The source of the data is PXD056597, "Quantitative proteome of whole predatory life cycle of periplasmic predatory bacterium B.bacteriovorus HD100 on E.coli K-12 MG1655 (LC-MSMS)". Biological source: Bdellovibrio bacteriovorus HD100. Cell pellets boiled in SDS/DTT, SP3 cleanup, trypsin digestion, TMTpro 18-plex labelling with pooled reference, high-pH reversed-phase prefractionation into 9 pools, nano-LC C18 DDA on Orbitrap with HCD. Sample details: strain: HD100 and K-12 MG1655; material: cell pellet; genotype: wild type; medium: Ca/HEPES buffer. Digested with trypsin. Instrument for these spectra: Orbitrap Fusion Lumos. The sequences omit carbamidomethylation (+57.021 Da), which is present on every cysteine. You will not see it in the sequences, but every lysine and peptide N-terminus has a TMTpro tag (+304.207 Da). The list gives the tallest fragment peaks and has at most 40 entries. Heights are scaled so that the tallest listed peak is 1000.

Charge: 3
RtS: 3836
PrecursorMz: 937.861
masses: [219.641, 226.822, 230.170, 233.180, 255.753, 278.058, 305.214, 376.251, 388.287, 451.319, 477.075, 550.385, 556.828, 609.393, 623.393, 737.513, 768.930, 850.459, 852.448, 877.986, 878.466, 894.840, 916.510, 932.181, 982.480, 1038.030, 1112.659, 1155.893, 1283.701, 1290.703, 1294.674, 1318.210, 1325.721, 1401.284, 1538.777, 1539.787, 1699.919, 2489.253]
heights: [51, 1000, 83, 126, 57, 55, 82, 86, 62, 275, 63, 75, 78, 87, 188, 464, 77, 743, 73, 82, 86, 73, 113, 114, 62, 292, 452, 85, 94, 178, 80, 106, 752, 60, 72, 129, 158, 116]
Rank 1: KPYDYPRPEMVNYVK
Posterior probability: 99%
Alternatives: none
Monoisotopic mass: 2810.5611 Da | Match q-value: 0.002 | Species: Bdellovibrio bacteriovorus | Neutral mass: 2810.561 Da
Matched peaks:
* 850.459 = y11^2+
* 737.513 = b1
* 1112.659 = b4
* 1038.030 = y14^2+
* 451.319 = y1
* 1699.919 = y11
* 932.181 = parent-NH3^3+
* 1283.701 = y8
* 305.214 = intact tag
* 877.986 = b9^2+
* 556.828 = b4^2+
* 768.930 = y10^2+
* 550.385 = y2